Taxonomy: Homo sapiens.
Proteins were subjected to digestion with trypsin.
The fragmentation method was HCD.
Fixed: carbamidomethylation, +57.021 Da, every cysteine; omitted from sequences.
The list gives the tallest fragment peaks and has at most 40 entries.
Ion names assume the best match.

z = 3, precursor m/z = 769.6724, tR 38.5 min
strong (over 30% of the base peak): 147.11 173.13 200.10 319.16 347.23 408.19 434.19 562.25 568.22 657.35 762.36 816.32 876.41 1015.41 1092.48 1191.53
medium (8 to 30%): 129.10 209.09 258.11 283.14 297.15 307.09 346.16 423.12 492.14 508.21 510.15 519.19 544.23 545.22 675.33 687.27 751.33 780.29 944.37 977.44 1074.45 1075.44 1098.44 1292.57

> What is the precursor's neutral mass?
Result 2305.995 Da; calc: (m/z − 1.00728) × 3.

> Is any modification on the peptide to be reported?
Yes, the peptide bears deamidation on N18.

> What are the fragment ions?
| m/z | ion |
|---|---|
| 147.11 | y1 +K |
| 319.16 | y3 +GD |
| 434.19 | y4 +N[Deamidated] |
| 562.25 | y5 +Q |
| 675.33 | y6 +L |
| 762.36 | y7 +S |
| 876.41 | y8 +N |
| 977.44 | y9 +T |
| 1092.48 | y10 +D |
| 1191.53 | y11 +V |
| 1292.57 | y12 +T |
| 687.27 | b6 |
| 816.32 | b7 +E |
| 944.37 | b8 +Q |
| 1015.41 | b9 +A |
| 129.10 | y1-H2O |
| 544.23 | y5-H2O |
| 545.22 | y5-NH3 |
| 1074.45 | y10-H2O |
| 1075.44 | y10-NH3 |
| 209.09 | b2-H2O |
| 408.19 | b4-H2O |
| 568.22 | b5-H2O |
| 1098.44 | b10-H2O |
| 200.10 | internal AQ |
| 258.11 | internal EQ |
| 297.15 | internal PAQ |
| 519.19 | internal QCTE |

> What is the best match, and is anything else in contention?
EPAQCTEQATVDTNSLQN[Deamidated]GDK, 0.99

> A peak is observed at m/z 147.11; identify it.
The identity of the m/z 147.11 peak is y1: the last residue (K), charge 1+.

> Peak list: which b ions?
b6, b7, b8 and b9.